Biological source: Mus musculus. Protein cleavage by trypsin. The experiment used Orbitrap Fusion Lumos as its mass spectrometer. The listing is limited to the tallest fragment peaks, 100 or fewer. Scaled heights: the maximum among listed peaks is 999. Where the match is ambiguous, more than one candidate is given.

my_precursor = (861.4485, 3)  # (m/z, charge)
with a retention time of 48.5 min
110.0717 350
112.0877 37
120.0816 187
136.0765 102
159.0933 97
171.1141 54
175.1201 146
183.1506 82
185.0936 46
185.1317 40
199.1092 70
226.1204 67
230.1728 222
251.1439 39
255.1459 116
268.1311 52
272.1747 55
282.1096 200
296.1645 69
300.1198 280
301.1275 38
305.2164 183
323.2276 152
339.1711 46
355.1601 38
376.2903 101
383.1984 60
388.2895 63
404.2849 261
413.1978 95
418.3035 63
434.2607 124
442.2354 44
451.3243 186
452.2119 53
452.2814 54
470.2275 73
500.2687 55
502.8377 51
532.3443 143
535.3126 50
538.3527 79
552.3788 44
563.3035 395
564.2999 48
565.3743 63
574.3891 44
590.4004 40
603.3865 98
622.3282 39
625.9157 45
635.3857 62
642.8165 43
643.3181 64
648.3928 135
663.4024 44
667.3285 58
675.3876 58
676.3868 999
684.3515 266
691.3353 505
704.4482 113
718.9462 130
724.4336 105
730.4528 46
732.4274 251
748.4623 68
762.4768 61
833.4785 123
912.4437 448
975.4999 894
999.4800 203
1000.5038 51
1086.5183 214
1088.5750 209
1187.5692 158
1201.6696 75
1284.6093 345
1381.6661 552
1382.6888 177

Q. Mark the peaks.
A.
y1 175.12
y2 272.17
y4 500.27
y6 684.35
y8 912.44
y9 999.48
y10 1086.52
y11 1187.57
y12 1284.61
y12++ 642.82
y13 1381.67
y13++ 691.34
b1 434.26
b2 563.30
b3 676.39
b6 975.50
b7 1088.58
b8 1201.67
y2-NH3 255.15
y6-NH3 667.33
a2 535.31
a3 648.39
PT-CO internal 171.11
PS internal 185.09
PT internal 199.11
PSD-H2O internal 282.11
PPT internal 296.16
PSD internal 300.12
PPTSS internal 470.23
imm R-NH3 112.09
intact tag 305.22
y12++ 13C 643.32

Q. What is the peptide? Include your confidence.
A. (tmtpro)-EELPSDLLPPTSSPMPSPMPR, 99%

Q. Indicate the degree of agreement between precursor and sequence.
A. That is an error of +5.6 ppm, since the calculated m/z is 861.4437.

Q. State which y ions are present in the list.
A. y1, y2, y4, y6, y8, y9, y10, y11, y12 and y13.

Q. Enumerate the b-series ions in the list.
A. b1, b2, b3, b6, b7 and b8.